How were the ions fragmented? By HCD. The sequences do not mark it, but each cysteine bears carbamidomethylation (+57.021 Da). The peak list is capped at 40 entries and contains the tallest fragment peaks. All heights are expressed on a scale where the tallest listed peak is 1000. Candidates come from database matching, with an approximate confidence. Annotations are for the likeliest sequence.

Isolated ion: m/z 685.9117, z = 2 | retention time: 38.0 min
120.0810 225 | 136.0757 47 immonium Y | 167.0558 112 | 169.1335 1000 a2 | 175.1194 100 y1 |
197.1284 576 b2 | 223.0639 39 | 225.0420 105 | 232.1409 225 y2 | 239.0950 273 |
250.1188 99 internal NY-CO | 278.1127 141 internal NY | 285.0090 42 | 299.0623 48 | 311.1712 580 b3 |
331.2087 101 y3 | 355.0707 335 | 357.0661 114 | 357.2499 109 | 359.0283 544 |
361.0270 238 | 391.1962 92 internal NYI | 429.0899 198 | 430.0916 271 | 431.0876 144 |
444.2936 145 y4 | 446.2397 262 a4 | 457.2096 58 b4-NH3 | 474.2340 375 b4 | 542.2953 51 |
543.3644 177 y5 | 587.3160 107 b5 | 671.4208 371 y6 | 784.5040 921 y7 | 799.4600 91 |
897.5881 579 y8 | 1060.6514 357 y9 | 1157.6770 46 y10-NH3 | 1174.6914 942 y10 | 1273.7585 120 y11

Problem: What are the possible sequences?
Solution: PVNYILQVLVGR
Certainty: firm

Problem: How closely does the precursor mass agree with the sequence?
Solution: The expected m/z is 685.9114, making the error +0.5 ppm.